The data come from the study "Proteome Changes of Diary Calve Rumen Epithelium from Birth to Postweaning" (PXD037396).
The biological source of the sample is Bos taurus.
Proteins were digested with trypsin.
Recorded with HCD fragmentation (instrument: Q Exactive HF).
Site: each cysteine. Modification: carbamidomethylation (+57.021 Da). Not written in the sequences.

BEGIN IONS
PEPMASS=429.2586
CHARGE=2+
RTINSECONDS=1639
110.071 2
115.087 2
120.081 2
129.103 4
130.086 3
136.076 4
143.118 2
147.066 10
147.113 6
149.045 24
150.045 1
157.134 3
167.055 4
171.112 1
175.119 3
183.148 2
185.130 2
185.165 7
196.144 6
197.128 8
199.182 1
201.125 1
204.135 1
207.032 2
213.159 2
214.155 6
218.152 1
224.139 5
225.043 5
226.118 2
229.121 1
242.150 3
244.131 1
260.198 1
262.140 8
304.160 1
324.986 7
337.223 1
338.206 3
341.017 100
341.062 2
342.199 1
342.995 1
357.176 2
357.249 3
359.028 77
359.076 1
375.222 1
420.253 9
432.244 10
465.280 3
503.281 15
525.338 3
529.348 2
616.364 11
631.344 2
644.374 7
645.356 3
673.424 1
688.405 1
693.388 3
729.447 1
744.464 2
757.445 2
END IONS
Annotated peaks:
* 147.113 = y1 +K
* 262.140 = y2 +D
* 375.222 = y3 +L
* 432.244 = y4 +G
* 503.281 = y5 +A
* 616.364 = y6 +L
* 729.447 = y7 +L
* 242.150 = b2 +QL
* 129.103 = y1-H2O
* 130.086 = y1-NH3
* 244.131 = y2-H2O
* 224.139 = b2-H2O
* 337.223 = b3-H2O
* 338.206 = b3-NH3
* 465.280 = b5-H2O
* 693.388 = b7-H2O
* 214.155 = a2
* 420.253 = precursor-H2O^2
* 357.176 = internal AGLD
Match: QLLAGLDK (confident, 99%)
Modifications: none
Explained intensity: 23%
Bonds covered: 7 of 7
Protein: Periplakin (PPL, F1N2K8)
Residues: 618-625
Organism: Bos taurus
Neutral mass: 856.503 Da
Residues the ladder does not order: none